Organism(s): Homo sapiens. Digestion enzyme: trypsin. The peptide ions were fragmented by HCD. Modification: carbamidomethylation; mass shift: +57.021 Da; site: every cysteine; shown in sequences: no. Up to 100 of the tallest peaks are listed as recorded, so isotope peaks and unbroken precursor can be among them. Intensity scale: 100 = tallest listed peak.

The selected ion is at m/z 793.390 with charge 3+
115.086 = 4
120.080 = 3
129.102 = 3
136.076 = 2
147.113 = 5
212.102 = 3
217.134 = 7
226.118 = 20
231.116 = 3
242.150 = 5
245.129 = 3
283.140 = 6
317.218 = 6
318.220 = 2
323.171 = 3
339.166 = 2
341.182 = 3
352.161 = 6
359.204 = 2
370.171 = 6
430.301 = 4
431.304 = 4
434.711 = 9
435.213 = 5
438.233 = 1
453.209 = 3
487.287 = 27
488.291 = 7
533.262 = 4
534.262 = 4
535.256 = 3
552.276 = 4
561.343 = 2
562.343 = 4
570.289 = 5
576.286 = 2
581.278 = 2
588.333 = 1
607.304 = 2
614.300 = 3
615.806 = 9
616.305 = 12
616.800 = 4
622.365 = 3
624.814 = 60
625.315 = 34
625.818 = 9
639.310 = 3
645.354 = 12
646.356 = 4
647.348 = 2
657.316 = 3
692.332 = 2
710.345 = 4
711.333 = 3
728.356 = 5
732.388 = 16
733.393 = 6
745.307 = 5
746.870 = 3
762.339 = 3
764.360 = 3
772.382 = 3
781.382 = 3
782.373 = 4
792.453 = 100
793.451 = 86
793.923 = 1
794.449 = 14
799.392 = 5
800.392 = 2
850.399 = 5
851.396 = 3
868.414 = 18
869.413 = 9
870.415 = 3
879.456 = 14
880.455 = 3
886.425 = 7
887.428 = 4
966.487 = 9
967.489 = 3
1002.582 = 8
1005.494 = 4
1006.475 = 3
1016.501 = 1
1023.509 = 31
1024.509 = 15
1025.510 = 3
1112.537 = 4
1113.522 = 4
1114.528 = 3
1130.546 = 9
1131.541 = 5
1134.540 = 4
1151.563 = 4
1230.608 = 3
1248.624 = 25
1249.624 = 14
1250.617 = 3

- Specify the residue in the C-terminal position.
  Lysine (K)

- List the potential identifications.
  1) NPGTTVSAASPFPQGSFSGTPGSVK (prob. 99%)

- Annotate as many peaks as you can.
  147.11 y1, 487.29 y5, 588.33 y6, 645.35 y7, 732.39 y8, 879.46 y9, 966.49 y10, 1023.51 y11, 1151.56 y12, 576.29 y12^2+, 1248.62 y13, 624.81 y13^2+, 746.87 y15^2+, 212.10 b2, 370.17 b4, 570.29 b6, 657.32 b7, 728.36 b8, 799.39 b9, 886.43 b10, 1130.55 b12, 129.10 y1-H2O, 1005.49 y11-H2O, 1006.48 y11-NH3, 1134.54 y12-NH3, 1230.61 y13-H2O, 615.81 y13-H2O^2+, 616.31 y13-NH3^2+, 352.16 b4-H2O, 453.21 b5-H2O, 552.28 b6-H2O, 639.31 b7-H2O, 710.35 b8-H2O, 711.33 b8-NH3, 781.38 b9-H2O, 782.37 b9-NH3, 868.41 b10-H2O, 1112.54 b12-H2O, 1113.52 b12-NH3, 217.13 PF-CO internal, 226.12 PQ internal, 245.13 PF internal, 283.14 PQG internal, 341.18 PGSV internal, 120.08 Imm-F, 488.29 y5 isotope, 625.32 y13^2+ isotope, 625.82 y13^2+ 2nd isotope, 646.36 y7 isotope, 733.39 y8 isotope, 800.39 b9 isotope, 869.41 b10-H2O isotope, 870.42 b10-H2O 2nd isotope, 880.46 y9 isotope, 887.43 b10 isotope, 967.49 y10 isotope, 1024.51 y11 isotope, 1025.51 y11 2nd isotope, 1114.53 b12-NH3 isotope, 1131.54 b12 isotope, 1249.62 y13 isotope, 1250.62 y13 2nd isotope

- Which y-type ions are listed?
  y1, y5, y6, y7, y8, y9, y10, y11, y12, y13 and y15.

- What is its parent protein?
  Protein AF-10 (MLLT10, P55197), residues 337 to 361.

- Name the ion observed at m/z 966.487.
  Peak at m/z 966.487, assigned y10: the last 10 residues (SFSGTPGSVK), charge 1+.